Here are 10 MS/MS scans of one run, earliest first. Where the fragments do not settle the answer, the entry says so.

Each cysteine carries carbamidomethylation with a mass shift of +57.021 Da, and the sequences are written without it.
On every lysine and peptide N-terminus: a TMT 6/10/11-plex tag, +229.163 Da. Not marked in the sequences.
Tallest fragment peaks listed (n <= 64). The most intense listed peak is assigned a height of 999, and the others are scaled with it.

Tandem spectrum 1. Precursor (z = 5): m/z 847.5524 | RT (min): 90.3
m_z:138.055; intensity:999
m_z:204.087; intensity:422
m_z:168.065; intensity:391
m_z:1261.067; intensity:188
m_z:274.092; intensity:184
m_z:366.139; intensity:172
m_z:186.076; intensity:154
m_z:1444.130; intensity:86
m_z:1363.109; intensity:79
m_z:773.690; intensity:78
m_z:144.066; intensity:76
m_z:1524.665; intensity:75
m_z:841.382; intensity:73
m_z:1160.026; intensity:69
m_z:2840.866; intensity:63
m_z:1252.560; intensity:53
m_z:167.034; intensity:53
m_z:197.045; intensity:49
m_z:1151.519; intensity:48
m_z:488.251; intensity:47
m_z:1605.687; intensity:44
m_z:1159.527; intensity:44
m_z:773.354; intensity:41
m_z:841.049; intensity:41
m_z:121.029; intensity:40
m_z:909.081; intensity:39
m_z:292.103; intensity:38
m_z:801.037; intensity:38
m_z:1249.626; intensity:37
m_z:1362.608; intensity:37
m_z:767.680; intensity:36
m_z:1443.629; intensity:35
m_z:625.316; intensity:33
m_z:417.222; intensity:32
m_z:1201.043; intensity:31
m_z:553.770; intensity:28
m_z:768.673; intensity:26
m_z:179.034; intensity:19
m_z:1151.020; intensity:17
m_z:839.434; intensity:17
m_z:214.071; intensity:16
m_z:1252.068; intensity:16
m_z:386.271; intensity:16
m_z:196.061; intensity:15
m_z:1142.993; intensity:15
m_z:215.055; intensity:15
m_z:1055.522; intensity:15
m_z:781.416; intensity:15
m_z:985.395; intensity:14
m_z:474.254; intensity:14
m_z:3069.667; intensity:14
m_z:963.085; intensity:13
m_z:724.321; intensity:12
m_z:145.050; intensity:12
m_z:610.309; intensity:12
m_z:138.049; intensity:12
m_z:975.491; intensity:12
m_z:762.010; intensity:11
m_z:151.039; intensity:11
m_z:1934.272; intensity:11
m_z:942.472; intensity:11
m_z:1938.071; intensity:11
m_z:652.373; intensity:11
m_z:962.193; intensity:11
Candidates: {"RHEEGHMLN[+1913.6770]CTCFGQGR selected as M+2": "90%"}
Explained peaks:
mz,ion
138.055,oxonium HexNAc fragment
144.066,oxonium HexNAc fragment
168.065,oxonium HexNAc-2H2O
186.076,oxonium HexNAc-H2O
204.087,oxonium HexNAc
274.092,oxonium NeuAc-H2O
292.103,oxonium NeuAc
366.139,oxonium HexHexNAc
386.271,b_1
417.222,y_4
488.251,b_6²⁺
553.770,b_7²⁺
610.309,b_8²⁺
652.373,b_3
724.321,y_6
773.354,Y0³⁺
773.690,Y0³⁺ 13C
781.416,b_4
841.049,Y1³⁺
841.382,Y1³⁺ 13C
975.491,b_6
985.395,y_8
1159.527,Y0²⁺
1160.026,Y0²⁺ 13C
1261.067,Y1²⁺
1362.608,Y2²⁺
1363.109,Y2²⁺ 13C
1443.629,Y3²⁺
1444.130,Y3²⁺ 13C
1524.665,Y4²⁺
1605.687,Y5²⁺

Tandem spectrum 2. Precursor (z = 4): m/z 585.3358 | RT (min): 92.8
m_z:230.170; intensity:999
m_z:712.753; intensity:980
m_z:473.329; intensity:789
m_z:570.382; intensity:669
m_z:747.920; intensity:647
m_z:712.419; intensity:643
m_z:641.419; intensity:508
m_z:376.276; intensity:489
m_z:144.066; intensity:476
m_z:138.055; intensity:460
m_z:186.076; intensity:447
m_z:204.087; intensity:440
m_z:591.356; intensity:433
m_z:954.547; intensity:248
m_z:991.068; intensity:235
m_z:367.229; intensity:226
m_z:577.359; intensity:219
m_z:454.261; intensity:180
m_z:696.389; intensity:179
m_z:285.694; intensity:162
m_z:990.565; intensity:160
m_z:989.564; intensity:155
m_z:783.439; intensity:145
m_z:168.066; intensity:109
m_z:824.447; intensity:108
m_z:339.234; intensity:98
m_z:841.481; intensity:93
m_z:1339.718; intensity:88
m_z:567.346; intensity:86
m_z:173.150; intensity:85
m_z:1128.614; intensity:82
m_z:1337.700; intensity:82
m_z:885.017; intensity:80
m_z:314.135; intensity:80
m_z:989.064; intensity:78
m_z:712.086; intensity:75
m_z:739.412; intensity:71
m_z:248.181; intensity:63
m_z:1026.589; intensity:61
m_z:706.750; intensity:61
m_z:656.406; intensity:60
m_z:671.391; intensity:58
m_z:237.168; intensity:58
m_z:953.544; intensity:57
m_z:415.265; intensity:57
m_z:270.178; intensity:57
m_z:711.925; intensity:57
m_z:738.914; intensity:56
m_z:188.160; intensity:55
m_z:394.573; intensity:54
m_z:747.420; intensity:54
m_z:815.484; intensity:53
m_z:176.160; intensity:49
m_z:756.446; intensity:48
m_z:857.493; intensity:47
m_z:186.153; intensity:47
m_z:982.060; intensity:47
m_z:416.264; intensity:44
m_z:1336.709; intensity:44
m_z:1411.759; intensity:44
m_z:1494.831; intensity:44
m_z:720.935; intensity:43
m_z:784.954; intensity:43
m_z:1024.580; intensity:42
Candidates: {"HSLEQKPTDAPPK and O-linked sugar of composition HexNAc1 (+203.079 Da), position not fixed by the fragments": "90%"}
Explained peaks:
mz,ion
138.055,oxonium HexNAc fragment
144.066,oxonium HexNAc fragment
168.066,oxonium HexNAc-2H2O
186.076,oxonium HexNAc-H2O
204.087,oxonium HexNAc
230.170,whole tag
237.168,y_2²⁺
285.694,y_3²⁺
314.135,internal-PTD
339.234,a_1
367.229,b_1
376.276,y_1
394.573,b_6³⁺
454.261,b_2
473.329,y_2
567.346,b_3
570.382,y_3
591.356,b_6²⁺
641.419,y_4
656.406,y_8²⁺
671.391,internal-KPTD
696.389,b_4
711.925,y_9-NH3²⁺
712.419,Y0³⁺
712.753,Y0³⁺ 13C
738.914,b_9-H2O²⁺
739.412,y_5-NH3
747.920,b_9²⁺
756.446,y_5
783.439,b_10²⁺
784.954,y_10²⁺
824.447,b_5
857.493,y_6
885.017,y_12²⁺
954.547,y_7
1494.831,b_9

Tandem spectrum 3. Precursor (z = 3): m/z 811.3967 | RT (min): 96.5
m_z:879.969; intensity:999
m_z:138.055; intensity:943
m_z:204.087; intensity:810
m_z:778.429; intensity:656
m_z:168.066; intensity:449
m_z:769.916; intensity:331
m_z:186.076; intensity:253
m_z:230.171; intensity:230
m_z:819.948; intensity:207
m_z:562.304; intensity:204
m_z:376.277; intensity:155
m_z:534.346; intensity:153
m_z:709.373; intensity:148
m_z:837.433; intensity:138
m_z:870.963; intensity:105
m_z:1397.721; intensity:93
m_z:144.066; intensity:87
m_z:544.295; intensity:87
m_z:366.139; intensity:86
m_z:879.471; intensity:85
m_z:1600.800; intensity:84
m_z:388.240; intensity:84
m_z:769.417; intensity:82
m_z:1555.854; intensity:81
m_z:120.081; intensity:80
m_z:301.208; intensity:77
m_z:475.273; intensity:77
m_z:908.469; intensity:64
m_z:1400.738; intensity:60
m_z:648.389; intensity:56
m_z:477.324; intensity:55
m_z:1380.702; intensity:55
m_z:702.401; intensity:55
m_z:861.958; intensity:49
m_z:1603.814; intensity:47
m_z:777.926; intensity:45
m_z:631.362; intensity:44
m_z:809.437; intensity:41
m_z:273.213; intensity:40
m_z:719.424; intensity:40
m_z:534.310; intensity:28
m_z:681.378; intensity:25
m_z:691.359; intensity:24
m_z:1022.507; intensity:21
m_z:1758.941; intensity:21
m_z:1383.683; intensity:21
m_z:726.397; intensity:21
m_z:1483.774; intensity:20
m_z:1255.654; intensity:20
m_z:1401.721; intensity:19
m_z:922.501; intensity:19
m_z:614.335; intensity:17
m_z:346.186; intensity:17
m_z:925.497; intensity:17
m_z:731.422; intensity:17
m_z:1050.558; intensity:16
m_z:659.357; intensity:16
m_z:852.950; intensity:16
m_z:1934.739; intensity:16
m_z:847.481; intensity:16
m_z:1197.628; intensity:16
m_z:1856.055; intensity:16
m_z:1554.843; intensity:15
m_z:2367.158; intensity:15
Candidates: {"ASSSFQANGTK, glycosylated (about 876 Da of glycan, composition uncertain)": "90%"}
Explained peaks:
mz,ion
120.081,immonium F
138.055,oxonium HexNAc fragment
144.066,oxonium HexNAc fragment
168.066,oxonium HexNAc-2H2O
186.076,oxonium HexNAc-H2O
204.087,oxonium HexNAc
230.171,whole tag
273.213,a_1
301.208,b_1
366.139,oxonium HexHexNAc
376.277,y_1
388.240,b_2
475.273,b_3
477.324,y_2
534.310,a_4
534.346,y_3
544.295,b_4-H2O
562.304,b_4
631.362,y_4-NH3
648.389,y_4
681.378,a_5
691.359,b_5-H2O
702.401,y_5-NH3
709.373,b_5
719.424,y_5
778.429,Y0²⁺
809.437,a_6
837.433,b_6
847.481,y_6
879.969,Y1²⁺
908.469,b_7
1022.507,b_8
1255.654,y_10
1555.854,Y0
1758.941,Y1

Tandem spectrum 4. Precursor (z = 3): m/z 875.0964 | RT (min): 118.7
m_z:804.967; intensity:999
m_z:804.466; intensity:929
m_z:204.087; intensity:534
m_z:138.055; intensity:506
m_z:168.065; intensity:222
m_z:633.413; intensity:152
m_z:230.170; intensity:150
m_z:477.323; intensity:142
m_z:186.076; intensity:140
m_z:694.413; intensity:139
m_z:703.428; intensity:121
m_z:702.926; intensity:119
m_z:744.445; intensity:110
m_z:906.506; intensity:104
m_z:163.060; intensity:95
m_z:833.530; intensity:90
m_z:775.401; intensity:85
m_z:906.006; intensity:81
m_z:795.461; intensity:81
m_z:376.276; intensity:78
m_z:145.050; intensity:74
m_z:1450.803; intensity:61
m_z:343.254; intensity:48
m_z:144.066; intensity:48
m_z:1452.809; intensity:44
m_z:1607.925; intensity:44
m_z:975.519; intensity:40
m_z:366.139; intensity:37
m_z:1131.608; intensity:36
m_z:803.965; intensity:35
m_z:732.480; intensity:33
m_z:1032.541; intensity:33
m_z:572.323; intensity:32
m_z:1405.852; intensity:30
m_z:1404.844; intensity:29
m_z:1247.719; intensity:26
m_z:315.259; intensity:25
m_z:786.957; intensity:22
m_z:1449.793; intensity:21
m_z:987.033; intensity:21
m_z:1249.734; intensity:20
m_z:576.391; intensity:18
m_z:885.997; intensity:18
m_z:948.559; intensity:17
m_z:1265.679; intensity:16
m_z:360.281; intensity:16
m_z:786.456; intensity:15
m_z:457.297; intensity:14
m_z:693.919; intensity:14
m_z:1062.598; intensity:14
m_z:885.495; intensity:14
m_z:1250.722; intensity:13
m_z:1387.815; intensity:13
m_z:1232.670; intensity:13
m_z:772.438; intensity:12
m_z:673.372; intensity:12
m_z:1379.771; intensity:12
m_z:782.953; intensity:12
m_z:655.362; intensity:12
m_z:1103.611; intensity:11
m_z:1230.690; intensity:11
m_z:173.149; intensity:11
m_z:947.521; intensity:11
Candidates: {"LN[+1216.4229]DTVGVTK selected as M+2": "90%"}
Explained peaks:
mz,ion
138.055,oxonium HexNAc fragment
144.066,oxonium HexNAc fragment
168.065,oxonium HexNAc-2H2O
186.076,oxonium HexNAc-H2O
204.087,oxonium HexNAc
230.170,whole tag
315.259,a_1
343.254,b_1
366.139,oxonium HexHexNAc
376.276,y_1
457.297,b_2
477.323,y_2
572.323,b_3
576.391,y_3
633.413,y_4
655.362,b_4-H2O
673.372,b_4
702.926,Y0²⁺
703.428,Y0²⁺ 13C
732.480,y_5
744.445,a_5
772.438,b_5
804.466,Y1²⁺
804.967,Y1²⁺ 13C
833.530,y_6
906.006,Y2²⁺
906.506,Y2²⁺ 13C
948.559,y_7
987.033,Y3²⁺
1062.598,y_8
1404.844,Y0
1405.852,Y0 13C
1607.925,Y1

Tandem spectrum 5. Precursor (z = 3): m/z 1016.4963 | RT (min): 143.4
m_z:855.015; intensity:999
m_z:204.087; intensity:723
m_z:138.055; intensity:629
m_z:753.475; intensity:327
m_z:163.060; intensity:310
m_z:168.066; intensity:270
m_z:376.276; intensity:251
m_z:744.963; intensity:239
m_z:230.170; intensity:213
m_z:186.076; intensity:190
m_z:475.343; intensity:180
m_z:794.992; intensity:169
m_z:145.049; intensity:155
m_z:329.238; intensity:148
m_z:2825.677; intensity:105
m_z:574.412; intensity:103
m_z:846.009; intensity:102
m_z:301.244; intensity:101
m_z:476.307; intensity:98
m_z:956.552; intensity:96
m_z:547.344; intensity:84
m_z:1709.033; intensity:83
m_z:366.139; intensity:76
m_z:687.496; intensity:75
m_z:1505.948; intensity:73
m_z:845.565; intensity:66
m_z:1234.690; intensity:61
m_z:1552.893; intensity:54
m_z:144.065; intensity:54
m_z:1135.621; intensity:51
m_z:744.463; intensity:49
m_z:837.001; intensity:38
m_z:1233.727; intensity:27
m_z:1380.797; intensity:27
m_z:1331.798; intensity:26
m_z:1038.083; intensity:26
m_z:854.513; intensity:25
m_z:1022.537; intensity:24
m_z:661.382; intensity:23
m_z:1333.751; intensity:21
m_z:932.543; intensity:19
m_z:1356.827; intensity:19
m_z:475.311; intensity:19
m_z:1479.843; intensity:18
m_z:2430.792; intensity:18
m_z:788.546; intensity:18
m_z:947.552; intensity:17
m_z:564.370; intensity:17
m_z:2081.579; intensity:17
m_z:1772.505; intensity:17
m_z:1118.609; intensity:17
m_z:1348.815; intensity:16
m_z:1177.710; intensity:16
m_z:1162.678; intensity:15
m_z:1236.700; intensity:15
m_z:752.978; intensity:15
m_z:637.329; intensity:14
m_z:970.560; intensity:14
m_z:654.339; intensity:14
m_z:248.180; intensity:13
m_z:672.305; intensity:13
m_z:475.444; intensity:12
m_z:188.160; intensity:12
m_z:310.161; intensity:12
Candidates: {"VFAN[+1540.5285]GTLVVK selected as M+1": "90%"}
Explained peaks:
mz,ion
138.055,oxonium HexNAc fragment
144.065,oxonium HexNAc fragment
168.066,oxonium HexNAc-2H2O
186.076,oxonium HexNAc-H2O
204.087,oxonium HexNAc
230.170,whole tag
301.244,a_1
329.238,b_1
366.139,oxonium HexHexNAc
376.276,y_1
475.343,y_2
476.307,b_2
547.344,b_3
574.412,y_3
661.382,b_4
687.496,y_4
753.475,Y0²⁺
788.546,y_5
845.565,y_6
855.015,Y1²⁺
932.543,b_7
956.552,Y2²⁺
1118.609,Y4²⁺
1177.710,y_9
1505.948,Y0
1709.033,Y1

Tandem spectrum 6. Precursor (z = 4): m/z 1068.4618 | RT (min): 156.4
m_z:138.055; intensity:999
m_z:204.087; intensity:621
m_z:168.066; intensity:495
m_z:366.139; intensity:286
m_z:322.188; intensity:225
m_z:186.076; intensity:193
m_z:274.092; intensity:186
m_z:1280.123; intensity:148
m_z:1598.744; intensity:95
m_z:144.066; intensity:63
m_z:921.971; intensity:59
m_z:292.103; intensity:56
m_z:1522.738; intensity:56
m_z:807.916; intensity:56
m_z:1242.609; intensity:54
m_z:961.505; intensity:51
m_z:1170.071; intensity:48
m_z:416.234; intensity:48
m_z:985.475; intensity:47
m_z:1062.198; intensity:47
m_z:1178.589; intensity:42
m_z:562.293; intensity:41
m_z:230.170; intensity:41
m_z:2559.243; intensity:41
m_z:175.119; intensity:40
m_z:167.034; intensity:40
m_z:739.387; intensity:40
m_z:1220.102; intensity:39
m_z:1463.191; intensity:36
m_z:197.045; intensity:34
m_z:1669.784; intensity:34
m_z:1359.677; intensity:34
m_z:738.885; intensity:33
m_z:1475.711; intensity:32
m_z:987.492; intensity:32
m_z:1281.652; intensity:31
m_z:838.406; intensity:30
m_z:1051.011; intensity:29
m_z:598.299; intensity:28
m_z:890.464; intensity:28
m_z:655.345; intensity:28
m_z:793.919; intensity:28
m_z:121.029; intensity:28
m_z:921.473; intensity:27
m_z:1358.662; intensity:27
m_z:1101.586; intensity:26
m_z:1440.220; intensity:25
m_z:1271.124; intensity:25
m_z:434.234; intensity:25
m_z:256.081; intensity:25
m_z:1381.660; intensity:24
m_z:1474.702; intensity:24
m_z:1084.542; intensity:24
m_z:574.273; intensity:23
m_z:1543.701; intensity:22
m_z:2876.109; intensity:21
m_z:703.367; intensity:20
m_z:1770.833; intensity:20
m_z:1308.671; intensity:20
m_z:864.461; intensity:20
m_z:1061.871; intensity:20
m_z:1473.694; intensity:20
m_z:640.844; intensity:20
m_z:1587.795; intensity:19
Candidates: {"EN[+1913.6770]LTAPGSDSAVFFEQGTTR selected as M+1": "90%"}
Explained peaks:
mz,ion
138.055,oxonium HexNAc fragment
144.066,oxonium HexNAc fragment
168.066,oxonium HexNAc-2H2O
175.119,y_1
186.076,oxonium HexNAc-H2O
204.087,oxonium HexNAc
230.170,whole tag
274.092,oxonium NeuAc-H2O
292.103,oxonium NeuAc
366.139,oxonium HexHexNAc
434.234,y_4
562.293,y_5
838.406,y_7
985.475,y_8
1084.542,y_9
1178.589,Y0²⁺
1242.609,y_11
1280.123,Y1²⁺
1381.660,Y2²⁺
1598.744,y_15
1669.784,y_16
1770.833,y_17
2559.243,Y1

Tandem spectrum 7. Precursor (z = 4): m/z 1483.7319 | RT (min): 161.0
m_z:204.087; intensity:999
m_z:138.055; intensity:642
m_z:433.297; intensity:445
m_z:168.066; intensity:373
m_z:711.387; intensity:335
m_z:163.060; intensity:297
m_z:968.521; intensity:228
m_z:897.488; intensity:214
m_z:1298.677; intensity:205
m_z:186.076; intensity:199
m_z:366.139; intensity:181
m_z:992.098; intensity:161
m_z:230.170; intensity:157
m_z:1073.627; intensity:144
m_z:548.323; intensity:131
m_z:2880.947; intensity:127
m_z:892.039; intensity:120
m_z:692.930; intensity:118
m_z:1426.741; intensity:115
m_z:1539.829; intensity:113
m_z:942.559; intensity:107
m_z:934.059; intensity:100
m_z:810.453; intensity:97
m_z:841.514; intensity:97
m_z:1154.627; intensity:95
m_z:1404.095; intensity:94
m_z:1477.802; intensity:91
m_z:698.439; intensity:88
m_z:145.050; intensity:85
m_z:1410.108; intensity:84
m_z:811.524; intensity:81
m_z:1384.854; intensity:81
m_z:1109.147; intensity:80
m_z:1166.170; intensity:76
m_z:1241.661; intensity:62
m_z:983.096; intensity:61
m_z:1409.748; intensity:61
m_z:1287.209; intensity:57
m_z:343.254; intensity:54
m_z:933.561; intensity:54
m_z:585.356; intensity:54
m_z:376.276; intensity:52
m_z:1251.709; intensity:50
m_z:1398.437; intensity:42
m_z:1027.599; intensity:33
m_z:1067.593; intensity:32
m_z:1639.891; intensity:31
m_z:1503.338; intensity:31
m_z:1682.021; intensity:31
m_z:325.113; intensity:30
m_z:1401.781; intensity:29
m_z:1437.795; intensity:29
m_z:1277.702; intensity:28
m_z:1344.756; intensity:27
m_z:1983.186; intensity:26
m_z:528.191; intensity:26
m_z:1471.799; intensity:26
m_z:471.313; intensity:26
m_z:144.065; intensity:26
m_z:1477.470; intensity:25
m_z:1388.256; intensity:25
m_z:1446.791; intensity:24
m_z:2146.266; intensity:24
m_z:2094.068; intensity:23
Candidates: none found

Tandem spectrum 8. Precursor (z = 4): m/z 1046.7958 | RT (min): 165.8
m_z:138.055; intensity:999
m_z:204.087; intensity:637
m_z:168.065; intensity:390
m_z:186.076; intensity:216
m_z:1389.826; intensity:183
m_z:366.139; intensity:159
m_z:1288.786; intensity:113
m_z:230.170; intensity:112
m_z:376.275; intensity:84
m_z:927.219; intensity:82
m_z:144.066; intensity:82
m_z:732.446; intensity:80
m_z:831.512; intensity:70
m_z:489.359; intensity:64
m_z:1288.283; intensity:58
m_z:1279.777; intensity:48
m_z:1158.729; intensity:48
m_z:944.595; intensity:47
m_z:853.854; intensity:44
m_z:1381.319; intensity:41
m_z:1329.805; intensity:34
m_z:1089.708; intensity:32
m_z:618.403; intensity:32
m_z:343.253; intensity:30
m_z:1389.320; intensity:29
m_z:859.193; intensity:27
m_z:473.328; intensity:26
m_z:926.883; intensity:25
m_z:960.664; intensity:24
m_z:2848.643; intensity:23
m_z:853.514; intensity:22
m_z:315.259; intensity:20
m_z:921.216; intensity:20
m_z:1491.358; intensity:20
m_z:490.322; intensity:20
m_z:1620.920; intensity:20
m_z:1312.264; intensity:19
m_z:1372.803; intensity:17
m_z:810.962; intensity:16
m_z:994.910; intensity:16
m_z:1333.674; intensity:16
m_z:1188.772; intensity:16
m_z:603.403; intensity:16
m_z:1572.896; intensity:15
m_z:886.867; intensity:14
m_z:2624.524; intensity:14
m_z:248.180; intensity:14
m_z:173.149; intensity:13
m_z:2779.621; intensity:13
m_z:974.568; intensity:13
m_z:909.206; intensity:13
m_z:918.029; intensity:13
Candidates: {"IFLKEVNDTLLVNELK plus an N-glycan near 1607 Da; its composition is open, taking the precursor as the M+2 isotope peak": "90%"}
Explained peaks:
mz,ion
138.055,oxonium HexNAc fragment
144.066,oxonium HexNAc fragment
168.065,oxonium HexNAc-2H2O
186.076,oxonium HexNAc-H2O
204.087,oxonium HexNAc
230.170,whole tag
315.259,a_1
343.253,b_1
366.139,oxonium HexHexNAc
376.275,y_1
489.359,y_2
490.322,b_2
603.403,b_3
618.403,y_3
732.446,y_4
831.512,y_5
859.193,Y0³⁺
926.883,Y1³⁺
944.595,y_6
960.664,b_4
1089.708,b_5
1158.729,y_8
1188.772,b_6
1288.283,Y0²⁺
1288.786,Y0²⁺ 13C
1389.826,Y1²⁺
1491.358,Y2²⁺

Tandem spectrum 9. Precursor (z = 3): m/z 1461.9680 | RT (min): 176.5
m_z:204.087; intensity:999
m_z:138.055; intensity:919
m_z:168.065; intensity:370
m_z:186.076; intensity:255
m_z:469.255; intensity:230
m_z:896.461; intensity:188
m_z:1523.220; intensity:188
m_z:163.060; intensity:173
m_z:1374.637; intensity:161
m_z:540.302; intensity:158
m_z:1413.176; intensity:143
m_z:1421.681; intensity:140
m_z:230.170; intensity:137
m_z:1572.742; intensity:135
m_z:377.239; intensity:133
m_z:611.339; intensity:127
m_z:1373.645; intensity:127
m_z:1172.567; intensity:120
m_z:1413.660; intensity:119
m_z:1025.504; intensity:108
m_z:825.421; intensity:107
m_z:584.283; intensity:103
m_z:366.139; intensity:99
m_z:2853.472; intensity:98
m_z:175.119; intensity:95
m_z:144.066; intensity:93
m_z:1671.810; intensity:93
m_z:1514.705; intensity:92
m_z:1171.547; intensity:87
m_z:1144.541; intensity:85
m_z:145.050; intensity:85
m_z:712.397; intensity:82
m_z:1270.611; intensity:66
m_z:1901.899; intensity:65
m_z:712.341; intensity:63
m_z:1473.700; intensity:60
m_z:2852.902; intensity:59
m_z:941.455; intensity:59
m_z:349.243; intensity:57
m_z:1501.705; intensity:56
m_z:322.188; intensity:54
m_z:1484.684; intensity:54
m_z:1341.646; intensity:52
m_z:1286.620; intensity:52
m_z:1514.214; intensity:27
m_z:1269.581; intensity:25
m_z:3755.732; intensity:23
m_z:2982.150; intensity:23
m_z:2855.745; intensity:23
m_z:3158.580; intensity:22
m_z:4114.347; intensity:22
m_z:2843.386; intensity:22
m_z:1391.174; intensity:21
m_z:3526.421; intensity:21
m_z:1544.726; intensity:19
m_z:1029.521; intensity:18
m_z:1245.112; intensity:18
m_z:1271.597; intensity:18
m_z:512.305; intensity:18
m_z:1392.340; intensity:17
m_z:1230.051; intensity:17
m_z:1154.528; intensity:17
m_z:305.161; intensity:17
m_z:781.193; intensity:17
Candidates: {"FYATN[+1540.5285]DTEVAQSNFEALQDFFR selected as M+1": "90%"}
Explained peaks:
mz,ion
138.055,oxonium HexNAc fragment
144.066,oxonium HexNAc fragment
168.065,oxonium HexNAc-2H2O
175.119,y_1
186.076,oxonium HexNAc-H2O
204.087,oxonium HexNAc
230.170,whole tag
305.161,y_2-NH3
322.188,y_2
349.243,a_1
366.139,oxonium HexHexNAc
377.239,b_1
469.255,y_3
512.305,a_2
540.302,b_2
584.283,y_4
611.339,b_3
712.341,y_5
825.421,y_6
896.461,y_7
941.455,b_6
1025.504,y_8
1154.528,b_8-NH3
1171.547,b_8
1172.567,y_9
1269.581,y_10-NH3
1270.611,b_9
1286.620,y_10
1341.646,b_10
1373.645,y_11
1374.637,y_11 13C
1421.681,Y0²⁺
1484.684,y_12-NH3
1501.705,y_12
1523.220,Y1²⁺
1572.742,y_13
1671.810,y_14
1901.899,y_16

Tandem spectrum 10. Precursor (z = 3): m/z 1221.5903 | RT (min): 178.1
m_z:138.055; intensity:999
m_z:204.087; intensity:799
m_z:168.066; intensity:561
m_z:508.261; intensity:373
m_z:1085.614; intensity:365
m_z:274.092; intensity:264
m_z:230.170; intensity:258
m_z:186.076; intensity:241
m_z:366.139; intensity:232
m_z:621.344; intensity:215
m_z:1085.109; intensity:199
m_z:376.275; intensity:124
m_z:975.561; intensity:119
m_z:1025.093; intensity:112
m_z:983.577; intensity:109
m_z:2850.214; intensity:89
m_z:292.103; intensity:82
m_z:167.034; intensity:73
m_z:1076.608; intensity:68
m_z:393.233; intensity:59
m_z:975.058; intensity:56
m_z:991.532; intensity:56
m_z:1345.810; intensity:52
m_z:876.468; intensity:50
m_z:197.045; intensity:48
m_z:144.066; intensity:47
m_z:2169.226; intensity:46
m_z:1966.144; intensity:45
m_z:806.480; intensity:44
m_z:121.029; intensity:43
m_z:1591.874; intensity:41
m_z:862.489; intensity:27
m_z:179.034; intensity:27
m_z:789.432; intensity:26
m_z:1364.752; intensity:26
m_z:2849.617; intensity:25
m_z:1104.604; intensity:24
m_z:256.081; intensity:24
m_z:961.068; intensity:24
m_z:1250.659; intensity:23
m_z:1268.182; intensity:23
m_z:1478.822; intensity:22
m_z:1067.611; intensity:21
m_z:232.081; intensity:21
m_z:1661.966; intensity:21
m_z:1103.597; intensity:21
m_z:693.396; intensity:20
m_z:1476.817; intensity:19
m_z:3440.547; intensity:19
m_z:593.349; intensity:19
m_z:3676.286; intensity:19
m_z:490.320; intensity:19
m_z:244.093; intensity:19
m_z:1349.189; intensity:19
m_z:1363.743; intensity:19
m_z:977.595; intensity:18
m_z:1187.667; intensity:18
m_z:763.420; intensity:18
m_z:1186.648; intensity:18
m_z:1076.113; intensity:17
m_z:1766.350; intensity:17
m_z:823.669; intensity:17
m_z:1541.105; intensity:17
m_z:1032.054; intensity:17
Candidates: {"YDLPASINFILNK with an N-glycan of about 1696 Da, composition not settled, taking the precursor as the M+1 isotope peak": "90%"}
Explained peaks:
mz,ion
138.055,oxonium HexNAc fragment
144.066,oxonium HexNAc fragment
168.066,oxonium HexNAc-2H2O
186.076,oxonium HexNAc-H2O
204.087,oxonium HexNAc
230.170,whole tag
366.139,oxonium HexHexNAc
376.275,y_1
393.233,b_1
490.320,y_2
508.261,b_2
593.349,a_3
621.344,b_3
789.432,b_5
876.468,b_6
977.595,y_6
983.577,Y0²⁺
1085.109,Y1²⁺
1085.614,Y1²⁺ 13C
1103.597,b_8
1104.604,b_8 13C
1186.648,Y2²⁺
1250.659,b_9
1345.810,y_10
1363.743,b_10
1364.752,b_10 13C
1476.817,b_11
1966.144,Y0
2169.226,Y1

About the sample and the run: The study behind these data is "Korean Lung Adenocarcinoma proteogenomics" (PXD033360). Taxonomy: Homo sapiens. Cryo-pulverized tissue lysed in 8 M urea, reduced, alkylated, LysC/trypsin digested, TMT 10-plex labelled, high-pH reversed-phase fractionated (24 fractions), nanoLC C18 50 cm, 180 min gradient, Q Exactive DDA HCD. Conditions of this sample: material: lung tissue; clinical group: never-smoker lung adenocarcinoma without EGFR or ALK alteration; extract: tryptic peptides, high-pH reversed-phase fraction, global proteome; fraction: 17. Digestion was done with trypsin. The mass spectrometer used was Q Exactive, with HCD as the fragmentation method.